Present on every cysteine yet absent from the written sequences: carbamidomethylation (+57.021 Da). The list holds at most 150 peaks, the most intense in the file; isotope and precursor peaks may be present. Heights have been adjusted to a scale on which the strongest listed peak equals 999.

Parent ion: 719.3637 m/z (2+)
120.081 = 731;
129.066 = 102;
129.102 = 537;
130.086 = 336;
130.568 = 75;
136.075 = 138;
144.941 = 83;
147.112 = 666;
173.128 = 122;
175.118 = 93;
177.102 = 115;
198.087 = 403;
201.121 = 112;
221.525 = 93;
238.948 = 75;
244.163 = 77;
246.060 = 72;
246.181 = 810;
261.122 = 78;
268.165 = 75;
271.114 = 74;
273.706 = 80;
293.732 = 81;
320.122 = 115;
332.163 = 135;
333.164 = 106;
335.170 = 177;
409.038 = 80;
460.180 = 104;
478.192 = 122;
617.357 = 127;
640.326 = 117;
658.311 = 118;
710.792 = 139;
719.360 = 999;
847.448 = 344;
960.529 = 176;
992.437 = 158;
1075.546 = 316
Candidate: ASGFDIETGKADVK (prob. 0.99)
Elemental formula: C62H100N16O23; Mass error: -1.3 ppm; Intensity explained: 71%; Bond coverage: 7 of 13; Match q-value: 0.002; Source protein: T-complex protein 1 subunit theta (TRIADDRAFT_25783, B3RYD2); Neutral mass: 1436.713 Da
Interpreted peaks: 147.112 (y1 +K), 246.181 (y2 +V), 617.357 (y6), 847.448 (y8 +ET), 960.529 (y9 +I), 1075.546 (y10 +D), 640.326 (y12²⁺ +GF), 478.192 (b5), 129.102 (y1-H2O), 130.086 (y1-NH3), 198.087 (b3-H2O), 460.180 (b5-H2O), 719.360 (p²⁺), 320.122 (internal GFD), 120.081 (imm F)

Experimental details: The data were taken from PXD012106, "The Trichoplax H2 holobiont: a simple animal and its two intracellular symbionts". Sample source (organism): Trichoplax sp. H2. The sample: material: whole animals. For digestion, trypsin was used. MS instrument: Q Exactive | fragmentation: HCD.